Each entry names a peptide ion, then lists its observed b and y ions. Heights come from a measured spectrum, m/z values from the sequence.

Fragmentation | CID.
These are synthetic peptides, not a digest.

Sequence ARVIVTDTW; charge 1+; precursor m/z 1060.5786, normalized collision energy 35
327.214=1 b3
421.172=1 y3
440.298=1 b4
522.219=3 y4
539.366=2 b5
621.288=1 y5
640.414=2 b6
734.372=1 y6
755.441=100 b7
856.489=9 b8
989.541=1 y8

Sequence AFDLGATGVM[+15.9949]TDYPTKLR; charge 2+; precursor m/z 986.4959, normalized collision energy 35
288.203=2 y2
334.140=3 b3
416.298=13 y3
447.224=16 b4
504.245=2 b5
517.346=5 y4
575.282=3 b6
614.398=58 y5
620.324=11 y10++
648.834=11 y11++
676.330=15 b7
699.358=38 y12++
733.352=9 b8
734.877=30 y13++
763.388=24 y14++
777.462=100 y6
819.930=55 y15++
832.420=15 b9
842.898=6 b16++
877.443=30 y16++
892.489=19 y7
899.440=24 b17++
979.455=14 b10
993.536=3 y8
1080.503=7 b11
1140.572=33 y9
1195.530=20 b12
1239.640=8 y10
1296.662=38 y11
1358.593=21 b13
1397.709=20 y12
1455.646=6 b14
1468.746=9 y13
1525.768=10 y14
1556.694=2 b15
1638.852=4 y15
1684.789=1 b16
1797.873=6 b17

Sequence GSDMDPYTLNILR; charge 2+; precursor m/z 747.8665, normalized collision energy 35
260.088=7 b3
288.203=5 y2
365.235=1 y6++
391.128=5 b4
401.287=5 y3
495.293=6 y8++
506.155=24 b5
515.330=20 y4
618.326=7 y10++
628.414=11 y5
675.840=7 y11++
719.356=100 y12++
729.462=50 y6
766.271=6 b7
867.319=5 b8
892.525=4 y7
980.403=12 b9
989.578=89 y8
1094.446=1 b10
1104.605=26 y9
1207.530=3 b11
1235.645=3 y10
1320.614=4 b12
1350.672=1 y11

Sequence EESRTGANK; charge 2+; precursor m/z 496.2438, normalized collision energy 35
147.113=24 y1
195.111=11 y4++
251.616=12 b4++
259.092=20 b2
261.156=60 y2
302.140=12 b5++
332.193=18 y3
366.170=36 b7++
367.201=88 y7++
389.214=20 y4
423.191=50 b8++
431.723=64 y8++
490.262=52 y5
502.226=23 b4
603.273=37 b5
646.363=23 y6
660.295=36 b6
731.332=100 b7
733.395=44 y7
845.375=56 b8
862.438=68 y8

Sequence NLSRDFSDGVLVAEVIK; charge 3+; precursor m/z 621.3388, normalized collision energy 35
180.136=1 y3++
228.134=4 b2
236.137=1 b4++
260.197=5 y2
280.176=1 y5++
315.166=1 b3
329.710=4 y6++
359.265=5 y3
367.185=2 b6++
386.252=28 y7++
435.787=3 y8++
464.297=5 y9++
471.267=3 b4
488.308=37 y4
496.725=17 b9++
521.811=9 y10++
546.259=100 b10++
559.345=61 y5
565.327=13 y11++
586.294=26 b5
602.801=75 b11++
638.861=12 y12++
652.336=49 b12++
658.413=91 y6
687.854=31 b13++
696.374=13 y13++
733.363=4 b6
752.376=16 b14++
771.497=91 y7
774.425=6 y14++
801.910=26 b15++
817.941=58 y15++
820.395=6 b7
858.452=37 b16++
870.566=5 y8
874.483=9 y16++
927.587=4 y9
935.422=4 b8
992.443=6 b9
1042.614=3 y10
1091.512=18 b10
1129.646=1 y11
1204.596=1 b11
1391.742=1 y13

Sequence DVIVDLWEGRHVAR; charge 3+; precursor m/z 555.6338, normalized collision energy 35
173.116=1 y3++
175.119=1 y1
215.103=10 b2
246.156=1 y2
319.696=1 y5++
328.187=8 b3
345.224=1 y3
348.207=2 y6++
412.728=2 y7++
427.255=2 b4
482.283=1 y4
505.768=5 y8++
542.282=2 b5
562.310=3 y9++
592.309=1 b10++
619.823=27 y10++
638.385=1 y5
655.366=1 b6
660.838=1 b11++
669.357=55 y11++
695.406=1 y6
710.373=1 b12++
725.899=100 y12++
745.891=1 b13++
775.434=1 y13++
824.449=1 y7
841.445=1 b7
970.488=1 b8
1010.528=1 y8
1027.510=1 b9

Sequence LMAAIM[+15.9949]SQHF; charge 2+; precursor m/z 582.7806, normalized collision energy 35
166.086=1 y1
245.132=15 b2
303.145=5 y2
316.169=9 b3
333.139=1 y5++
387.206=9 b4
389.681=3 y6++
425.200=2 y7++
431.204=3 y3
460.718=24 y8++
500.241=100 b9++
500.290=100 b5
518.236=26 y4
526.239=8 y9++
647.326=9 b6
665.271=27 y5
734.358=2 b7
778.355=25 y6
849.392=21 y7
862.416=5 b8
920.429=58 y8
999.475=4 b9
1051.470=1 y9